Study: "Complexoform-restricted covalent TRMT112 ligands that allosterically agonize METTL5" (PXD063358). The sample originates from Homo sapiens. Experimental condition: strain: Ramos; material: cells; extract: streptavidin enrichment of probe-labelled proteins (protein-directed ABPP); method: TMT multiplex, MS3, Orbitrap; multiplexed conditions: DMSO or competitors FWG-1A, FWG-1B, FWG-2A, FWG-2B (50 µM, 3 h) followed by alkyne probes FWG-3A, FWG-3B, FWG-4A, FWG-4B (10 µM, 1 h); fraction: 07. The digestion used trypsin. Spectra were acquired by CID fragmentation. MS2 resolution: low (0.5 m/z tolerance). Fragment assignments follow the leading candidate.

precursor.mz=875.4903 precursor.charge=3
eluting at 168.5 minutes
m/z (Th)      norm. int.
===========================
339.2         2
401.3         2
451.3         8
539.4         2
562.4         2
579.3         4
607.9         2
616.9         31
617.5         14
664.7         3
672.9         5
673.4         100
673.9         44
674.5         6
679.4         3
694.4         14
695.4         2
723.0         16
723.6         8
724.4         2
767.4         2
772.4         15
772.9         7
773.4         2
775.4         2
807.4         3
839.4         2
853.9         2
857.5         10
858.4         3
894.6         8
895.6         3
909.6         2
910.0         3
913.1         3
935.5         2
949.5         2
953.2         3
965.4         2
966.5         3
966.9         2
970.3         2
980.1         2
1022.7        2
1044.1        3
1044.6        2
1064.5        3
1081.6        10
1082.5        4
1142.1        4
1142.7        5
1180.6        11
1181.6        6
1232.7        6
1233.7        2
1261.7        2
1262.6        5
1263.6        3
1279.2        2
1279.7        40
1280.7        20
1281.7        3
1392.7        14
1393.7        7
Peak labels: {"451.3": "y1+", "579.3": "y2+", "616.9": "y8++", "673.4": "y9++", "694.4": "y3+", "695.4": "y3+ isotope", "723.0": "y10++", "772.4": "y11++", "807.4": "y4+", "839.4": "b7+", "894.6": "y5+", "895.6": "y5+ isotope", "909.6": "b16++", "1022.7": "y6+", "1044.1": "y15++", "1064.5": "b9-NH3+", "1081.6": "b9+", "1082.5": "b9+ isotope", "1142.1": "y17++", "1180.6": "b10+", "1181.6": "b10+ isotope", "1232.7": "y8+", "1233.7": "y8+ isotope", "1262.6": "b11-NH3+", "1263.6": "b11-NH3+ isotope", "1279.7": "b11+", "1280.7": "b11+ isotope", "1392.7": "b12+", "1393.7": "b12+ isotope"}
Top hit: NLNPVWDEIVVLPIQSLDQK[+304.2071]
Reliability: 99%
Chemical formula: C114[13C]7H195N27[15N]2O35 | Calculated mass: 2623.4546 Da | Backbone bonds with an ion: 13 of 19 | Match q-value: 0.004 | Protein match: Multiple C2 and transmembrane domain-containing protein 2 (MCTP2, Q6DN12) | Residues: 237-256 | Taxon: Homo sapiens | Neutral mass: 2623.449 Da